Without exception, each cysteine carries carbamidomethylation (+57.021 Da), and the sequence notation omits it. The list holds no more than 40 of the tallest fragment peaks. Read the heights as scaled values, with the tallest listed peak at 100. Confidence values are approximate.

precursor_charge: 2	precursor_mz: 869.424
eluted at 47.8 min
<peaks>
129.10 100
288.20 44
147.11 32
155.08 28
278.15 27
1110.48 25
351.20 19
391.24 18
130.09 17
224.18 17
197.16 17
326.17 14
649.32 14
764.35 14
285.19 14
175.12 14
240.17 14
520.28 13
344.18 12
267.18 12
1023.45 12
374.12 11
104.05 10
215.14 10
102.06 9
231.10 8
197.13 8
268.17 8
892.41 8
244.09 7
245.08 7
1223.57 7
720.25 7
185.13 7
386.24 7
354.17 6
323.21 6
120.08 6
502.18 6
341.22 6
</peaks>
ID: [+43.0058]-KLTELSMQDEELMK [99%]
Modifications: carbamylation on the N-terminus | Explained intensity: 63% | Backbone bonds with an ion: 12 of 13 | Protein match: Mitochondrial import inner membrane translocase subunit Tim10 (TIMM10, P62072) | Order taken from the database: K1-L2
Ions assigned:
  102.06 Imm-E
  104.05 Imm-M
  129.10 y1-18
  130.09 y1-17
  147.11 y1
  267.18 b2-18
  268.17 b2-17
  278.15 y2
  285.19 b2
  326.17 int(LTE-18)
  344.18 int(LTE)
  374.12 int(DEE)
  386.24 b3
  391.24 y3
  502.18 int(QDEE)
  520.28 y4
  649.32 y5
  764.35 y6
  892.41 y7
  1023.45 y8
  1110.48 y9
  1223.57 y10

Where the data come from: Organism: Homo sapiens. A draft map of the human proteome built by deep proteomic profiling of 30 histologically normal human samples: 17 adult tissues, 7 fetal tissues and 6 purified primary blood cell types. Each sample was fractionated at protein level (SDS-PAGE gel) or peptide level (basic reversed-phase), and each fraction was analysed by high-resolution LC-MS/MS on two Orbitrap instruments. Digestion was done with trypsin. MS/MS fragmentation: HCD.